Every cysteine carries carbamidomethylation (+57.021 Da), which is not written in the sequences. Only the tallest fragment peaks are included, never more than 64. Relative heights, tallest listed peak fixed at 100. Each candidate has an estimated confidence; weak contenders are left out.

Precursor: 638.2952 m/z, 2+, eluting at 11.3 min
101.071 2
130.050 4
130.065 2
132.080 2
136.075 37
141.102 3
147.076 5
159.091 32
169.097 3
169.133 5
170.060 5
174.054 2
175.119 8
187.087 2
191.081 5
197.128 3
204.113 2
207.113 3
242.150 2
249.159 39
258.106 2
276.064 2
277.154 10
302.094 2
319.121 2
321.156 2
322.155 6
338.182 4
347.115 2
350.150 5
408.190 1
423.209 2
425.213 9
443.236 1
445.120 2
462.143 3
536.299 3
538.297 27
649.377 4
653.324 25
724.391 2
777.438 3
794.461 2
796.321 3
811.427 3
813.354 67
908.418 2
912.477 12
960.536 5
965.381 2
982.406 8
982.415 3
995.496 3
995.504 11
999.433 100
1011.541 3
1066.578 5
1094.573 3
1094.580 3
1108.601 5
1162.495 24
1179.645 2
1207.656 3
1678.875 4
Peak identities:
- y1, 175.119
- y2, 338.182
- y3, 425.213
- y4, 538.297
- y5, 653.324
- y6, 813.354
- y7, 999.433
- y8, 1162.495
- b2, 277.154
- y2-NH3, 321.156
- y3-NH3, 408.190
- y6-NH3, 796.321
- y7-NH3, 982.406
- a2, 249.159
- int CD, 276.064
- int WC-CO, 319.121
- int YW-CO, 322.155
- int WC, 347.115
- int YW, 350.150
- int WCD, 462.143
- Y immonium, 136.075
- W immonium, 159.091
Top candidate: IYWCDLSYR
Match confidence: 0.99
Formula: C59H82N14O16S; Theoretical neutral mass: 1274.5754 Da; Error: +0.4 ppm; Bonds covered: 8 of 8; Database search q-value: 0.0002; Observed mass: 1274.576 Da

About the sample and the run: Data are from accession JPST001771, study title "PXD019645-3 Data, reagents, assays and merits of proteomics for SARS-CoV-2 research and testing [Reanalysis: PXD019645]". Digestion: trypsin. The mass spectrometer used for acquisition was Orbitrap Fusion Lumos.